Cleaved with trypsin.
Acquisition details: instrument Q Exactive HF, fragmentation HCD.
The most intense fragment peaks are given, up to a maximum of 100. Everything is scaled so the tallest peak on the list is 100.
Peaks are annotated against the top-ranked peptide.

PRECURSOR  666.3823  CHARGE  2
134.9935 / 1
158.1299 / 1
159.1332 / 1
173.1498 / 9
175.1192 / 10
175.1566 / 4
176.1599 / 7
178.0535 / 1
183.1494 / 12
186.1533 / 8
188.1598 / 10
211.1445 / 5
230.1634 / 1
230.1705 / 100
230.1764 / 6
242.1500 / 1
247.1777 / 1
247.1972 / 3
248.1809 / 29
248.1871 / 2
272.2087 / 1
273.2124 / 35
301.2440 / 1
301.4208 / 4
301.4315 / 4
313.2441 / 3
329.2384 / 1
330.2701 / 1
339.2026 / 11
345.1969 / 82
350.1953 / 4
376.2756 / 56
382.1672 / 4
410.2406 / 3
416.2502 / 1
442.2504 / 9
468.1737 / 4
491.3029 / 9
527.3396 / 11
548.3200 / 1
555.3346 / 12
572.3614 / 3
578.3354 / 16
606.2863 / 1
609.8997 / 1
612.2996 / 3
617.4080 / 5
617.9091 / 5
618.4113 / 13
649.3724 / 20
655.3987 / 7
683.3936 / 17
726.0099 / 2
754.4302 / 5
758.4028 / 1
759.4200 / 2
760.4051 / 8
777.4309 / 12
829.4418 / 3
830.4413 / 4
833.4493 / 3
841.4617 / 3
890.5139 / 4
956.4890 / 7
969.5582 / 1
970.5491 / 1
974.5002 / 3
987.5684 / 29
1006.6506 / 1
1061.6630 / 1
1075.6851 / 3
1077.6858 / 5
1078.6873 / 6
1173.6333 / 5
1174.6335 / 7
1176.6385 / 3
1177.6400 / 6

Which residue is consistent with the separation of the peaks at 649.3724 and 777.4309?
The spacing of 128.0585 matches glutamine (Q), whose residue mass is 128.0586.

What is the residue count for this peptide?
8 residues long.

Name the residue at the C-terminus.
Lysine, written K.

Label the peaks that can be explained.
376.2756 -> y1 +K(tmt), 491.3029 -> y2 +D, 578.3354 -> y3 +S, 649.3724 -> y4 +A, 777.4309 -> y5 +Q, 890.5139 -> y6 +L, 987.5684 -> y7 +P, 345.1969 -> b1 +(tmt)-D, 442.2504 -> b2 +P, 555.3346 -> b3 +L, 683.3936 -> b4 +Q, 754.4302 -> b5 +A, 841.4617 -> b6 +S, 956.4890 -> b7 +D, 759.4200 -> y5-H2O, 760.4051 -> y5-NH3, 969.5582 -> y7-H2O, 970.5491 -> y7-NH3, 527.3396 -> a3, 655.3987 -> a4, 183.1494 -> int. PL-CO, 211.1445 -> int. PL, 242.1500 -> int. LQ, 339.2026 -> int. PLQ, 410.2406 -> int. PLQA, 612.2996 -> int. PLQASD, 230.1705 -> cleaved tag

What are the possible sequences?
(tmt)-DPLQASDK(tmt)
Certainty: 99%
Other contenders: n/a

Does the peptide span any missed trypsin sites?
Missed cleavages: none.